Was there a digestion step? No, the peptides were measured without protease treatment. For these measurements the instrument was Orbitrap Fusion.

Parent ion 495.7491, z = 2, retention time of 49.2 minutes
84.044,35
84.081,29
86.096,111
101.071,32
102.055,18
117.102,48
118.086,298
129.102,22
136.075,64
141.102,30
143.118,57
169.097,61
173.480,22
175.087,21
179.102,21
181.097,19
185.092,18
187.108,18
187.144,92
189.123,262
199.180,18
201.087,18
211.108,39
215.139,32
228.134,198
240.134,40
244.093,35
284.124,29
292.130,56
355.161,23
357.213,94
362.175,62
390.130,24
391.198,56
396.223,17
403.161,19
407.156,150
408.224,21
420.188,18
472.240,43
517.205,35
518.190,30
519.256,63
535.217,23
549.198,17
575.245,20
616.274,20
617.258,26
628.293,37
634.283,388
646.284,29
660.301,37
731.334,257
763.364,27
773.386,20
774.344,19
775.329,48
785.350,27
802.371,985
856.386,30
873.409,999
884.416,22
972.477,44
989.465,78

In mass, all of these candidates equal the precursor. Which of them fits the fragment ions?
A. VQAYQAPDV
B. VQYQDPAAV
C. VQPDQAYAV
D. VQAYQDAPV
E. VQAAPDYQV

VQYQDPAAV, labeled B. b and y ion matches: 4 for A, 12 for B, 6 for C, 5 for D and 4 for E.

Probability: 0.99
Fragment ions: 873.409 b_8; 802.371 b_7; 634.283 b_5; 118.086 y_1; 189.123 y_2; 731.334 b_6; 228.134 b_2; 407.156 internal YQD; 357.213 y_4; 136.075 immonium Y; 519.256 b_4; 169.097 internal PA; 391.198 b_3; 292.130 internal QY; 472.240 y_5; 240.134 internal PAA; 211.108 b_2-NH3; 244.093 internal QD; 84.044 immonium Q-NH3; 101.071 immonium Q; 141.102 internal PA-CO; 856.386 b_8-NH3; 284.124 internal DPA; 785.350 b_7-NH3; 763.364 y_7; 617.258 b_5-NH3; 355.161 internal DPAA; 535.217 internal QYQD; 616.274 b_5-H2O; 420.188 internal QYQ